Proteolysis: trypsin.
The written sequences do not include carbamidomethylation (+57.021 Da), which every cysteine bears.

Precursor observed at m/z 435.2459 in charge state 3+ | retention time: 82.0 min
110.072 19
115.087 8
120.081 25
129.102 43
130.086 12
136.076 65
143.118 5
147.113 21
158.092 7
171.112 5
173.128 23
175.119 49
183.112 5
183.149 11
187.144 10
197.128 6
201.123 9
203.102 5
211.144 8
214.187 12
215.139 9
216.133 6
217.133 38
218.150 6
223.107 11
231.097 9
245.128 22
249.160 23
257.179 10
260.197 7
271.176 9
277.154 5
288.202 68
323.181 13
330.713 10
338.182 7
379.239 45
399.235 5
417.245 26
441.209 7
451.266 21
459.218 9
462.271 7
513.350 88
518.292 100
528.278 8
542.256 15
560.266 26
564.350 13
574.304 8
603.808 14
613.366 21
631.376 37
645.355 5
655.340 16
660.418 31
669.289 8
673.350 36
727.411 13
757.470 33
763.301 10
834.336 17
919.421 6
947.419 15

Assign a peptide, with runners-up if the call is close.
GGSKETLLTEIR
Estimated probability: 99%

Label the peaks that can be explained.
158.092 -> y1-NH3, 175.119 -> y1, 271.176 -> y2-NH3, 288.202 -> y2, 399.235 -> y3-H2O, 417.245 -> y3, 441.209 -> b5-H2O, 459.218 -> b5, 518.292 -> y4, 542.256 -> b6-H2O, 560.266 -> b6, 613.366 -> y5-H2O, 631.376 -> y5, 645.355 -> a7, 655.340 -> b7-H2O, 673.350 -> b7

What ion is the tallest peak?
Identity of m/z 518.292: y4 - the last 4 residues (TEIR), charge 1+.

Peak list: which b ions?
b5, b6 and b7.

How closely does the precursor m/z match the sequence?
+1.2 ppm, based on a calculated m/z of 435.2454.